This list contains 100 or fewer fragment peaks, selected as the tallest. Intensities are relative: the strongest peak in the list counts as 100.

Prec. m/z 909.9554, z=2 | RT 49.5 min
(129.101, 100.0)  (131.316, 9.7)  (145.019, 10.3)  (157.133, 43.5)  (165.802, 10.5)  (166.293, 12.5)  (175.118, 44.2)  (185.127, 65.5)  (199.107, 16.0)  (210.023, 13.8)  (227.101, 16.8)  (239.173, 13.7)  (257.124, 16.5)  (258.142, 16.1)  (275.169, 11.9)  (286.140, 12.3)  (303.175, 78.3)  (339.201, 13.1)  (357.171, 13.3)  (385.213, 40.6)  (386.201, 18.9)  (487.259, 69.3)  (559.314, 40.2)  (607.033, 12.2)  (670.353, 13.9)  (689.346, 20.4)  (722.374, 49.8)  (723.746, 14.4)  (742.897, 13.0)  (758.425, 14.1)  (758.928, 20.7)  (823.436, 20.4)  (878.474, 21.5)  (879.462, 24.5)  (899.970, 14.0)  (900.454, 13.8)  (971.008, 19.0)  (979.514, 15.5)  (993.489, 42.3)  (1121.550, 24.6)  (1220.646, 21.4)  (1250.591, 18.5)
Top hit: LALDGVEGAN[Deamidated]GVYGVQQK [85%]; alternatively something unlisted [15%]
Molecular formula: C79H127N21O28
Precursor error: -10.8 ppm
Bonds covered: 8 of 17
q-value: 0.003
Protein match: Lipoprotein (SCO4934, Q9EWW2)
Taxon: Streptomyces coelicolor
Measured neutral mass: 1817.896 Da
Fragment annotation:
- y1-H2O, 129.101
- a2, 157.133
- b2, 185.127
- y2-NH3, 258.142
- y2, 275.169
- internal LDG, 286.140
- internal ALDG, 357.171
- y3-H2O, 385.213
- y3-NH3, 386.201
- y5, 559.314
- y6, 722.374
- y8, 878.474
- y9, 993.489
- y11, 1121.550
- y12, 1250.591

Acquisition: Species of origin: Streptomyces coelicolor A3(2). Conditions of this sample: strain: A3(2); material: 70S ribosome fraction; genotype: wild type; treatment: untreated. Peptides were produced with trypsin as the protease. Spectra from Q Exactive, fragmentation method HCD.